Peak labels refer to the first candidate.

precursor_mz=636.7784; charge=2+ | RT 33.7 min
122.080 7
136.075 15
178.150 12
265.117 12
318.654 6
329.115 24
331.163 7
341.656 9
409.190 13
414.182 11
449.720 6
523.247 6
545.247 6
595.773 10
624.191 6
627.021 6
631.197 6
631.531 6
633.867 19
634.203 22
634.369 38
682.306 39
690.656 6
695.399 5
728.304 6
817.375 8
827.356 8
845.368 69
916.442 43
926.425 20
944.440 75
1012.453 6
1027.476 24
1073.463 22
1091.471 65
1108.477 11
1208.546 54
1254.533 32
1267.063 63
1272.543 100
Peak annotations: 136.08 immonium Y, 265.12 y2-CH4SO, 329.12 y2, 341.66 b5++, 414.18 b6-H2O++, 545.25 b4, 682.31 b5, 728.30 y5, 817.38 a6, 827.36 b6-H2O, 845.37 b6, 916.44 a7, 926.43 b7-H2O, 944.44 b7, 1027.48 b8-CH4SO, 1073.46 b8-H2O, 1091.47 b8, 1272.54 parent
Likeliest peptide: EMQRHYVM[Oxidation]Y (secure)
Elemental formula: C55H81N15O16S2; Precursor error: -0.4 ppm; Explained intensity: 61%; Bond coverage: 5 of 8; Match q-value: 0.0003; Order taken from the database: E1-R4

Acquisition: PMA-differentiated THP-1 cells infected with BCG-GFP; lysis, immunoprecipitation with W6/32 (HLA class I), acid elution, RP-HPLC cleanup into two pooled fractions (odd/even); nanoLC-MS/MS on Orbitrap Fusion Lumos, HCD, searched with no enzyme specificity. Conditions of this sample: organism: Homo sapiens infected with Mycobacterium bovis BCG; strain: THP-1; material: macrophage-like cells (PMA-differentiated); treatment: infection with BCG-GFP; extract: HLA class I-bound peptides (W6/32 immunoprecipitation); fraction: pooled odd HPLC fractions. The peptides were not produced by a protease digestion step. The data come from Orbitrap Fusion Lumos.